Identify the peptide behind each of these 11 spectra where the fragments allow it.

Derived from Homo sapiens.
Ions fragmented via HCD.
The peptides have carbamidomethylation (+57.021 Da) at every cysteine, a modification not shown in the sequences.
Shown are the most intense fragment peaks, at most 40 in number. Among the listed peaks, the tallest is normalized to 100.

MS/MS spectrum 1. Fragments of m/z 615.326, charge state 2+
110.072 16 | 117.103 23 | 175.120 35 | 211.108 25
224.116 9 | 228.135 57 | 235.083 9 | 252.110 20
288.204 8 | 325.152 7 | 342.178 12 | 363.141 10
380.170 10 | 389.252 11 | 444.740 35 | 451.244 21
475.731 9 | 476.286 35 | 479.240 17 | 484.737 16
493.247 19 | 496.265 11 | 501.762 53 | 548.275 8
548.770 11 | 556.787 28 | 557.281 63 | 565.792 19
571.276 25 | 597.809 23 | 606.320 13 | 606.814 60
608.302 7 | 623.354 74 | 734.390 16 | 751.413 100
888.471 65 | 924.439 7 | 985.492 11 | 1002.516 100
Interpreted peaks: H immonium = 110.072, y1 = 175.120, b2-NH3 = 211.108, int NH-CO = 224.116, b2 = 228.135, int NH = 252.110, y2 = 288.204, b3-NH3 = 325.152, b3 = 342.178, int QNH = 380.170, y3 = 389.252, y7²⁺ = 444.740, a4 = 451.244, y4 = 476.286, b4 = 479.240, y8-NH3²⁺ = 493.247, y8²⁺ = 501.762, y9-H2O²⁺ = 556.787, y9-NH3²⁺ = 557.281, y9²⁺ = 565.792, p-H2O²⁺ = 606.320, p-NH3²⁺ = 606.814, y5 = 623.354, y6-NH3 = 734.390, y6 = 751.413, y7 = 888.471, b8-H2O = 924.439, y8-NH3 = 985.492, y8 = 1002.516
Assignment: VQNHQFSTLR (0.99)
Stretches of unproven order: none

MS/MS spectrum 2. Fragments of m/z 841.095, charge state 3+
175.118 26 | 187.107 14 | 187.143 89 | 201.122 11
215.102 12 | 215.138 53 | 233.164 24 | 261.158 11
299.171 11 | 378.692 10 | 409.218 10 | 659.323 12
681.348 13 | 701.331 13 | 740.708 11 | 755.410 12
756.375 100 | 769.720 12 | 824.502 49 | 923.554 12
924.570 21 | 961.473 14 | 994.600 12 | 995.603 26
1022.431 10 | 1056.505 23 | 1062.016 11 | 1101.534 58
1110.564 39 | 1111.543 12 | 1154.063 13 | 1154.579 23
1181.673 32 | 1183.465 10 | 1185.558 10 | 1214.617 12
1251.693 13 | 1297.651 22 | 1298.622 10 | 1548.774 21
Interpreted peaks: a2 = 187.143, int LS = 201.122, b2 = 215.138, y6²⁺ = 378.692, y5 = 659.323, y18³⁺ = 740.708, y6 = 756.375, y19³⁺ = 769.720, y8 = 1056.505, y17²⁺ = 1062.016, y18-H2O²⁺ = 1101.534, y18²⁺ = 1110.564, b10 = 1111.543, y19²⁺ = 1154.063, y10 = 1297.651
Assignment: TLSPGNQLYHLIQNWPHYRSP (0.90)
Stretches of unproven order: T1-L2, G5-H10, I12-Q13, N14-W15, H17-P21

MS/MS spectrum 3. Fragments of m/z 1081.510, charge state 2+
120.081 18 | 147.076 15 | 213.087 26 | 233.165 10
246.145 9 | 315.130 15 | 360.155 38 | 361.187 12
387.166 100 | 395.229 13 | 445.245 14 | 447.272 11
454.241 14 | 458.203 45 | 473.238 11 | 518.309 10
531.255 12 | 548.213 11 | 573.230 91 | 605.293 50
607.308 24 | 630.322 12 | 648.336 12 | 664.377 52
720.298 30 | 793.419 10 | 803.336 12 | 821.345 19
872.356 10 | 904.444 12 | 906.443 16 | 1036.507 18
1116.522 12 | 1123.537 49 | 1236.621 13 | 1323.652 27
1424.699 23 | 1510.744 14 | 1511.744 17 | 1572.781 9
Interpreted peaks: F immonium = 120.081, y1 = 147.076, int QAD = 315.130, b3-NH3 = 387.166, int PLHV = 447.272, y4 = 454.241, b4-NH3 = 458.203, int PLHVA = 518.309, b5-NH3 = 573.230, y6 = 664.377, b6-NH3 = 720.298, y7 = 793.419, b7-NH3 = 821.345, y8-NH3 = 904.444, y9 = 1036.507, y10 = 1123.537, y11 = 1236.621, y12 = 1323.652, y13 = 1424.699
Assignment: QFQADFTSLSDQEPLHVAQ selected as M+1 (0.55) or Q[+0.9840]FQADFTSLSDQEPLHVAQ (0.35)

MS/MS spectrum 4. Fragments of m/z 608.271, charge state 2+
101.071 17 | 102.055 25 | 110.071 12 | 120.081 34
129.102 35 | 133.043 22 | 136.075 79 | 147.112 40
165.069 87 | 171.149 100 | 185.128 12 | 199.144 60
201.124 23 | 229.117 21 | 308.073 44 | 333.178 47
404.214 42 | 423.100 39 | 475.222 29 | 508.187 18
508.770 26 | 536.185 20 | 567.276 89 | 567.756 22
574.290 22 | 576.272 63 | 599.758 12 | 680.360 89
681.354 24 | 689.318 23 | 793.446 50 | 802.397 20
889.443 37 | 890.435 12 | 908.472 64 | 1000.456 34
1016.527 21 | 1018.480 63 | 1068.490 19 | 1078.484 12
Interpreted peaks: E immonium = 102.055, y1-H2O = 129.102, C(cam) immonium = 133.043, Y immonium = 136.075, y1 = 147.112, int DI-CO = 201.124, int DI = 229.117, b2 = 308.073, y3 = 333.178, y4 = 404.214, b3 = 423.100, a4 = 508.187, b4 = 536.185, y5 = 567.276, p-CH4SO²⁺ = 576.272, p-NH3²⁺ = 599.758, y6 = 680.360, y7 = 793.446, y8 = 908.472, y9 = 1068.490
Assignment: M[+15.9949]CDIIYAGEK (0.99)
Stretches of unproven order: G8-E9

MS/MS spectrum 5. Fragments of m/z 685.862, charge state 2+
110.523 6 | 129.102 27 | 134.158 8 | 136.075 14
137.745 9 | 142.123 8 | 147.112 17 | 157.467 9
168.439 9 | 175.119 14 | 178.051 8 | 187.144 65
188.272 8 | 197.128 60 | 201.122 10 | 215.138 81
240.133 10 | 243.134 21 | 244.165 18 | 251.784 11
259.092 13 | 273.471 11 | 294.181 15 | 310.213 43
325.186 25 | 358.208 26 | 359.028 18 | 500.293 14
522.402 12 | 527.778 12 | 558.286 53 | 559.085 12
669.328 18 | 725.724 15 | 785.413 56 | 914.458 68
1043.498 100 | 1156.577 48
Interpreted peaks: y1-H2O = 129.102, y1 = 147.112, a2 = 187.144, b2-H2O = 197.128, b2 = 215.138, int LE = 243.134, y2 = 244.165, int EE = 259.092, b3-H2O = 310.213, y3 = 358.208, y5 = 558.286, y7 = 785.413, y8 = 914.458, y9 = 1043.498, y10 = 1156.577
Assignment: LTLEEVQAENPK (0.99)
Stretches of unproven order: L1-T2, V6-Q7, A8-E9

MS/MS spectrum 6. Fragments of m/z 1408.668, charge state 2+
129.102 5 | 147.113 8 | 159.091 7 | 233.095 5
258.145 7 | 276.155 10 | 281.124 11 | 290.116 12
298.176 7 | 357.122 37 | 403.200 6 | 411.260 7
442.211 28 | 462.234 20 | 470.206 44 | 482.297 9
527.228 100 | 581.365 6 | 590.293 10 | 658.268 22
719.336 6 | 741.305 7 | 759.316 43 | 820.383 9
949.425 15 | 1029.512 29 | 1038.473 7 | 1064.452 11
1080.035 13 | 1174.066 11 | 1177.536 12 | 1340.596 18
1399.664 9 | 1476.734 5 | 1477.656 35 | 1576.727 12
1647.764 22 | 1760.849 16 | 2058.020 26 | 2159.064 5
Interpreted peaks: y1-H2O = 129.102, y1 = 147.113, W immonium = 159.091, int MT = 233.095, y2-H2O = 258.145, y2 = 276.155, int GMT = 290.116, int PTV = 298.176, b3 = 357.122, int IGMT = 403.200, int PTVI = 411.260, a4 = 442.211, y3 = 462.234, b4 = 470.206, int PTVIA = 482.297, b5 = 527.228, int PTVIAV = 581.365, y4 = 590.293, b6 = 658.268, y5 = 719.336, b7-H2O = 741.305, b7 = 759.316, y6 = 820.383, y7 = 949.425, y17²⁺ = 1029.512, b10-H2O = 1038.473, y8 = 1064.452, y18²⁺ = 1080.035, y20²⁺ = 1174.066, y9 = 1177.536, y10 = 1340.596, p-H2O²⁺ = 1399.664, b14 = 1476.734, y11 = 1477.656, y12 = 1576.727, y13 = 1647.764, y14 = 1760.849, y17 = 2058.020, y18 = 2159.064
Assignment: [-17.0265]-QNMIGMTPTVIAVHYLDETEQWEK (0.99)
Stretches of unproven order: Q1-M3, P8-V10

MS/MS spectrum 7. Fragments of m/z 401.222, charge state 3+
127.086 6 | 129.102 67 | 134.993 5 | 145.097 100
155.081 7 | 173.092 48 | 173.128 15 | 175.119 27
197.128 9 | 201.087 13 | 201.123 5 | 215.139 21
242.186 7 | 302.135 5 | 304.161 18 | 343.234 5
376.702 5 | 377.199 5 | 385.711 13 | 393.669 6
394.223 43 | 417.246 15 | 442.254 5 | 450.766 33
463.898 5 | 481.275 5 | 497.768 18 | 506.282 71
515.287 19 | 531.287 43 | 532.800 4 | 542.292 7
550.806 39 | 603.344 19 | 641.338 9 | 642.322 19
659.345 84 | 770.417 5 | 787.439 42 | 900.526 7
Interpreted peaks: a2 = 145.097, b2-H2O = 155.081, b2 = 173.092, y1 = 175.119, int AE = 201.087, int IK = 242.186, b3 = 302.135, y2 = 304.161, y6-NH3²⁺ = 385.711, y6²⁺ = 394.223, y3 = 417.246, y7-NH3²⁺ = 442.254, y7²⁺ = 450.766, y8-H2O²⁺ = 506.282, y8²⁺ = 515.287, y4 = 531.287, y9-NH3²⁺ = 542.292, y9²⁺ = 550.806, y5-H2O = 641.338, y5-NH3 = 642.322, y5 = 659.345, y6-NH3 = 770.417, y6 = 787.439, y7 = 900.526
Assignment: TAEIKQNLER (0.99)
Stretches of unproven order: none

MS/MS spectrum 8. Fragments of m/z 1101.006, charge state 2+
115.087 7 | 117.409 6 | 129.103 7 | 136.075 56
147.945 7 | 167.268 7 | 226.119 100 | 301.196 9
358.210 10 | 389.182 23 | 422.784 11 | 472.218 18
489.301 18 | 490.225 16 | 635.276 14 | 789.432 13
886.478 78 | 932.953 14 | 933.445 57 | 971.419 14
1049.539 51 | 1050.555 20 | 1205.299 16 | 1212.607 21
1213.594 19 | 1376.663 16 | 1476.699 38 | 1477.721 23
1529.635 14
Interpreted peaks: y1-H2O = 129.103, Y immonium = 136.075, int PQ = 226.119, y3-H2O = 358.210, int YPQ = 389.182, y4 = 489.301, y6 = 789.432, y7 = 886.478, y14²⁺ = 932.953, y8 = 1049.539, y9 = 1212.607, y11 = 1476.699
Assignment: [+42.0106]-MYPQYTYYYPHYLQTK (0.90)
Stretches of unproven order: M1-Y2, P3-Y5, T6-Y7, H11-Y12, L13-K16

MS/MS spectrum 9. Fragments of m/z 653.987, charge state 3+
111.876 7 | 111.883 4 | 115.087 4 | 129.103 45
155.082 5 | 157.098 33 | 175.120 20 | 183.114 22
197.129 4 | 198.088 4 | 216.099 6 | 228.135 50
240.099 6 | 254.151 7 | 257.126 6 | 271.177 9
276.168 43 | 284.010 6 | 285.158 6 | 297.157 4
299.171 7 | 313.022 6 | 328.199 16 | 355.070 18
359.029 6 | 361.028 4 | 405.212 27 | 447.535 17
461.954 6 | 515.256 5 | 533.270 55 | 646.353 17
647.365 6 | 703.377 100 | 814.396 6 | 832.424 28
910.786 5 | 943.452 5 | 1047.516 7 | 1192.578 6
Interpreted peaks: a2 = 129.103, int GP = 155.082, b2 = 157.098, y1 = 175.120, int SQ-H2O = 198.088, int SQ = 216.099, b3 = 228.135, a4 = 271.177, y2 = 276.168, int AAGP = 297.157, b4 = 299.171, y3 = 405.212, y4-H2O = 515.256, y4 = 533.270, y5 = 646.353, y6 = 703.377, y7 = 832.424, y8-NH3 = 943.452, y9 = 1047.516
Assignment: GVAAGPASGTGSSQEGLQETR (0.99)
Stretches of unproven order: G1-V2, G5-S12, S13-Q14

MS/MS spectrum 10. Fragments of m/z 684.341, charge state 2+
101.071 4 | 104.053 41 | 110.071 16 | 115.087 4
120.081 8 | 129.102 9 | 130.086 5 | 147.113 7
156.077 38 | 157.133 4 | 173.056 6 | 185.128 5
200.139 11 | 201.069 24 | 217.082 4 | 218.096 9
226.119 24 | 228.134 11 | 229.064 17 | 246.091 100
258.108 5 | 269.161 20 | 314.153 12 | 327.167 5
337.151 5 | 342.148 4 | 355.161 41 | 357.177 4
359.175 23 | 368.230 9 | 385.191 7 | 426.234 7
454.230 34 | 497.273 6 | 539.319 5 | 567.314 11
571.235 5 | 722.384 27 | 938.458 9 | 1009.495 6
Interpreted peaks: Q immonium = 101.071, M immonium = 104.053, H immonium = 110.071, y1 = 156.077, int LA-CO = 157.133, int LA = 185.128, int NL-CO = 200.139, int SE = 217.082, a2 = 218.096, int PQ = 226.119, int NL = 228.134, b2-NH3 = 229.064, b2 = 246.091, int QE = 258.108, y2 = 269.161, int EPQ-H2O = 337.151, b3-NH3 = 342.148, int EPQ = 355.161, int QEV = 357.177, b3 = 359.175, y3 = 368.230, int PQEV = 454.230, y4 = 497.273, int PQEVL = 567.314, y6 = 722.384, y8 = 938.458, y9 = 1009.495
Assignment: MNLASEPQEVLH (0.99)
Stretches of unproven order: M1-N2, S5-E6, P7-Q8

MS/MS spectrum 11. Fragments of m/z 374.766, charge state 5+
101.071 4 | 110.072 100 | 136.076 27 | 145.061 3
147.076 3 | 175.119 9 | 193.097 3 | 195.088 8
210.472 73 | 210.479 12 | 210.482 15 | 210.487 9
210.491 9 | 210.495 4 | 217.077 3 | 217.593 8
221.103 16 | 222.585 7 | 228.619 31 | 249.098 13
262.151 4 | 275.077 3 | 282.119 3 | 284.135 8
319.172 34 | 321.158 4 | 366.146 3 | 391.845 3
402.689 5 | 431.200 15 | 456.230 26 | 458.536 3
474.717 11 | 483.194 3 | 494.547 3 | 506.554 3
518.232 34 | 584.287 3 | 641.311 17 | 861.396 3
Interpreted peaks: Q immonium = 101.071, H immonium = 110.072, Y immonium = 136.076, int GS = 145.061, y1 = 175.119, int HG = 195.088, y4²⁺ = 228.619, y2 = 262.151, int HGS = 282.119, y5-NH3²⁺ = 284.135, y3 = 319.172, y6²⁺ = 321.158, y7²⁺ = 402.689, y8²⁺ = 431.200, y4 = 456.230, y14³⁺ = 458.536, y9²⁺ = 474.717, y16³⁺ = 506.554, y10²⁺ = 518.232, y5 = 584.287, y6 = 641.311, y8 = 861.396
Assignment: SQHGSGSGHSSGYGQHGSR (0.99)
Stretches of unproven order: S1-H3, G4-S5, G6-H9